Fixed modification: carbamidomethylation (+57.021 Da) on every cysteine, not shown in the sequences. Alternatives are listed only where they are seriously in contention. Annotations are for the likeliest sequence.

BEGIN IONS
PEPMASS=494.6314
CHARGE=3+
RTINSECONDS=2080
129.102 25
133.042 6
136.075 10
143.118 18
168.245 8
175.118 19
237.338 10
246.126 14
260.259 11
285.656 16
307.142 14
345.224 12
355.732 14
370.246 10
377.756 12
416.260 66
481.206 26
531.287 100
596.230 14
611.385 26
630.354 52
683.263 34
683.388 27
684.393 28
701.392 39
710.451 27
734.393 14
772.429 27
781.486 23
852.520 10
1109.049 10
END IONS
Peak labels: 175.118 -> y1 +R | 345.224 -> y3 +GL | 416.260 -> y4 +A | 531.287 -> y5 +D | 630.354 -> y6 +V | 701.392 -> y7 +A | 772.429 -> y8 +A | 611.385 -> b7 | 710.451 -> b8 +V | 355.732 -> b8(2+) | 781.486 -> b9 +A | 852.520 -> b10 +A | 370.246 -> int(KAAV)
Candidate sequences:
* AKAAVIGVAAVDAGLR (98%)
Modified residues: none
Chemical formula: C65H116N20O19
Calculated mass: 1480.8726 Da
Mass error: -0.1 ppm
Intensity explained: 59%
From protein: DUF5652 domain-containing protein (MSMEI_1160, I7G386)
Protein's organism: Mycolicibacterium smegmatis
Neutral mass: 1480.872 Da
Order not shown by the fragments: A1-G7, G14-L15

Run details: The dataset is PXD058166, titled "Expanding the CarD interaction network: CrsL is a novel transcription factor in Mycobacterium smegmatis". The sample comes from Mycolicibacterium smegmatis. Conditions of this sample: material: cells; genotype: wild type (untagged); time: stationary phase (24 h); medium: Middlebrook 7H9 with 0.2% glycerol and 0.05% Tween 80; extract: anti-FLAG immunoprecipitation eluate. Proteolysis: trypsin. Setup: Orbitrap Fusion Lumos, HCD.